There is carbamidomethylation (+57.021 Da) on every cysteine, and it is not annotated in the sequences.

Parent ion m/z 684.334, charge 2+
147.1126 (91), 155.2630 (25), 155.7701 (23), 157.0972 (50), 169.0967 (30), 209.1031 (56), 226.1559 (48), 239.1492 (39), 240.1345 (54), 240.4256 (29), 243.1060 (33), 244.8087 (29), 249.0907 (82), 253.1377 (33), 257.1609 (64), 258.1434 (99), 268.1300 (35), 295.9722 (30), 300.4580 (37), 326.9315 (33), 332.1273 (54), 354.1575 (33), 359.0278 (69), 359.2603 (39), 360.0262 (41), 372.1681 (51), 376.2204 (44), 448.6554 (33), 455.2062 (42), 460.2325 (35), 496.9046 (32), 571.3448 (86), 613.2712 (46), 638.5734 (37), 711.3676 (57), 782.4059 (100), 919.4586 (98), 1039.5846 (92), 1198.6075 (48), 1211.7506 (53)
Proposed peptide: M[+15.9949]TTVHAYTATQK
Probability: 99%
PTMs: oxidation on M1
Elemental formula: C58H94N16O20S
Monoisotopic mass: 1366.6551 Da
Share of listed intensity explained: 39%
Bonds covered: 6 of 11
From protein: Glyceraldehyde-3-phosphate dehydrogenase (MMYC01_202119, G0Z838)
Protein positions: 174-185
Organism: Madurella mycetomatis
Peptide ends: one end was not made by the enzyme
Residues the ladder does not order: M1-T2, T3-V4, Y7-A9, T10-Q11
Fragment annotation: 147.1126 y_1 | 249.0907 b_2 | 257.1609 y_2-18 | 258.1434 y_2-17 | 332.1273 b_3-18 | 372.1681 internal HAY | 376.2204 y_3 | 460.2325 y_8^2 | 711.3676 y_6 | 782.4059 y_7 | 919.4586 y_8

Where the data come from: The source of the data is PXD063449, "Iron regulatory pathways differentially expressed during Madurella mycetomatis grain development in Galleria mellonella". The sample was obtained from Madurella mycetomatis. Madurella mycetomatis grain formation was studied in a Galleria mellonella larval infection model by transcriptomics. Experimental condition: strain: MM55; material: mycelia; treatment: iron limitation; time: 7 days; medium: iron-deplete yeast nitrogen base with glucose and glutamine, pH 6.5; extract: SDS lysate, FASP tryptic digest. Digest: trypsin. Spectra from Q Exactive, fragmentation method HCD.